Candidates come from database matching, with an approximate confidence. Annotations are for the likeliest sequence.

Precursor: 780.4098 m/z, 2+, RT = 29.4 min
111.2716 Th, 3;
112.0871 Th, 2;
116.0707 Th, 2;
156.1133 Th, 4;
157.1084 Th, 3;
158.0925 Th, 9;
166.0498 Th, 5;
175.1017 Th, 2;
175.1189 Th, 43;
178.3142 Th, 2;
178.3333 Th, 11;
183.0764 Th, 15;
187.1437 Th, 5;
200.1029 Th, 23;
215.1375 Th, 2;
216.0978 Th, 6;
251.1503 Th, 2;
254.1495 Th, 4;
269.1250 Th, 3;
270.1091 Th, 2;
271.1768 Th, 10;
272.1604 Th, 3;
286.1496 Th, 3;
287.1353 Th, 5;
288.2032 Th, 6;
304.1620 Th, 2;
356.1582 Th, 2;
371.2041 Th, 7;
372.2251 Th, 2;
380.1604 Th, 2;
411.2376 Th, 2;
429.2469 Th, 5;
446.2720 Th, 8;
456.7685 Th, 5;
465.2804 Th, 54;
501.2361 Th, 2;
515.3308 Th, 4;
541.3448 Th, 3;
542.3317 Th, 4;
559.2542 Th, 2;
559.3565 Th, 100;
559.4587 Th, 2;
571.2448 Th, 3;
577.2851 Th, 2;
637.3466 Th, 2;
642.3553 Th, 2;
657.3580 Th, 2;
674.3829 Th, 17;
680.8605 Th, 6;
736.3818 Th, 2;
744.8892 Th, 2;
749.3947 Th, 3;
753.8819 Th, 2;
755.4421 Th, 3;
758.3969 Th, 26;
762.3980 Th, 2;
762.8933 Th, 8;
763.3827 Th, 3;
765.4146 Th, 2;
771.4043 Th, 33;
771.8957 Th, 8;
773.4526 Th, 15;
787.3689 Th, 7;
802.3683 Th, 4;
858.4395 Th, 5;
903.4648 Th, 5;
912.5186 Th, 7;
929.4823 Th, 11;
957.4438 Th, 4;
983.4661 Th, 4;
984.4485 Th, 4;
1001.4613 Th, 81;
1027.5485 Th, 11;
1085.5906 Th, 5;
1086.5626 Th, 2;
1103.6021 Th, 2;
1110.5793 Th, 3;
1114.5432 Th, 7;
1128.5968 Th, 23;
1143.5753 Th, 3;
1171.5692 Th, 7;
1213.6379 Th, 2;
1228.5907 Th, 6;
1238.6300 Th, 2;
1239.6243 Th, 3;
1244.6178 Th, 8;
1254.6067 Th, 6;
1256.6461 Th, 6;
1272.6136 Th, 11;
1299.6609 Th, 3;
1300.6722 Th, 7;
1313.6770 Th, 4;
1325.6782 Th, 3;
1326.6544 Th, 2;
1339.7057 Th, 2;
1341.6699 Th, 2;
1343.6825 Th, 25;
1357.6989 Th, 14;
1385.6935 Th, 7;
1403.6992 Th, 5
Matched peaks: 175.12: y1, 288.20: y2, 446.27: y4, 559.36: y5, 674.38: y6, 773.45: y7, 465.28: y8^2, 637.35: y11^2, 680.86: y12^2, 744.89: y13^2, 200.10: b2, 287.14: b3, 787.37: b7, 1001.46: b9, 501.24: b9^2, 1114.54: b10, 1171.57: b11, 1272.61: b12, 1385.69: b13, 157.11: y1-H2O, 158.09: y1-NH3, 271.18: y2-NH3, 372.23: y3-NH3, 429.25: y4-NH3, 541.34: y5-H2O, 542.33: y5-NH3, 657.36: y6-NH3, 755.44: y7-H2O, 912.52: y8-NH3, 456.77: y8-NH3^2, 1027.55: y9-NH3, 1128.60: y10-NH3, 1343.68: y12-NH3, 736.38: y13-NH3^2, 183.08: b2-NH3, 269.13: b3-H2O, 270.11: b3-NH3, 577.29: b11-H2O^2, 1254.61: b12-H2O, 1143.58: a11, 1244.62: a12, 1357.70: a13, 771.40: prec-H2O^2, 771.90: prec-NH3^2, 187.14: int(TL-CO), 215.14: int(TL), 216.10: int(QS), 254.15: int(LGT-H2O), 272.16: int(LGT), 371.20: int(DRV), 112.09: imm(R-NH3)
Potential peptides:
1) AQSQTDRVDLGTLR [99%]
Molecular formula: C63H110N22O24
Monoisotopic mass: 1558.8063 Da
Precursor error: -0.8 ppm
Matched intensity: 76%
Bond coverage: 11 of 13
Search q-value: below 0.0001

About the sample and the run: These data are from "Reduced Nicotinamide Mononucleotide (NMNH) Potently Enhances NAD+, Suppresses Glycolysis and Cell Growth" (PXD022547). Organism: Homo sapiens. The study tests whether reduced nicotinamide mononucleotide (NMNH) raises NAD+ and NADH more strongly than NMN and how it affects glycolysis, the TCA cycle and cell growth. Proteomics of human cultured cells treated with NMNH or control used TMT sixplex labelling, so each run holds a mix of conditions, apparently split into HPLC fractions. Sample details: material: cultured cells. Enzyme: trypsin. Fragmentation by HCD; spectra measured on Orbitrap Fusion Lumos.